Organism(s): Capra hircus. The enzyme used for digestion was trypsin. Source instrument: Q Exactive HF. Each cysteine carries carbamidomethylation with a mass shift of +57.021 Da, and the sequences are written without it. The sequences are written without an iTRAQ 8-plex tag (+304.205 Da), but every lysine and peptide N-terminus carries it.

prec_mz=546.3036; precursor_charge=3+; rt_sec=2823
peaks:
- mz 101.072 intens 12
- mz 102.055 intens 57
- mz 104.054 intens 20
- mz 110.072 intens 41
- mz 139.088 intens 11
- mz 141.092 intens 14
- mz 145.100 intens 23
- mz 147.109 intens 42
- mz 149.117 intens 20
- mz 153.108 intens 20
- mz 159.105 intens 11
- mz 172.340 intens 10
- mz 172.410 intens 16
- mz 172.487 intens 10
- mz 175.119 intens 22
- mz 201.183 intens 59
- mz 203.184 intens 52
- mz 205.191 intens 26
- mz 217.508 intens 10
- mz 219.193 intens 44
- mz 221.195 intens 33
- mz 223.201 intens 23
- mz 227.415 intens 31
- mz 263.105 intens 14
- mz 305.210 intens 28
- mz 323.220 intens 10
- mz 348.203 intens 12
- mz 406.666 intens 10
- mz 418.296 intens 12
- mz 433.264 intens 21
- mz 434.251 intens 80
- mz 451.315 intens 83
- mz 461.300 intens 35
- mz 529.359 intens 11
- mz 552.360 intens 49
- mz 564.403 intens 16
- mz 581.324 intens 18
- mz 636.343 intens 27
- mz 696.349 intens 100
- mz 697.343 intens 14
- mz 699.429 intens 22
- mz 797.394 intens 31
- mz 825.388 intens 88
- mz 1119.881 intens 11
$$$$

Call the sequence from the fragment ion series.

Since the precursor at m/z 546.3036 has charge 3+, its neutral mass is 1635.889 Da.

From the C-terminus, the y series, with water plus one proton (19.018) as its origin:
y1 451.315: +432.297 = K(+304.21)
y2 552.360: +101.045 = T
y3 699.429: +147.069 = F
From the last y ion to the intact peptide (MH+): 937.47 = a gap of unknown composition

b ions read from the N-terminal end; the starting point is a proton (1.007):
b1 434.251: +433.244 = E with the terminal +304.21
b2 581.324: +147.073 = F
b3 696.349: +115.025 = D
b4 825.388: +129.039 = E

Between the cleavages of b 825.388 and y 699.429, by the precursor mass: 113.09 = L/I

Spectrum assigned to EFDEIFTK (calc. 1635.897 Da). The steps do not tell L from I, so the letters chosen there are not shown by the ladders.

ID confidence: almost certain, 99%
Fragment matches:
102.055,imm E
305.210,intact tag
434.251,b1+
451.315,y1+
552.360,y2+
581.324,b2+
696.349,b3+
699.429,y3+
797.394,a4+
825.388,b4+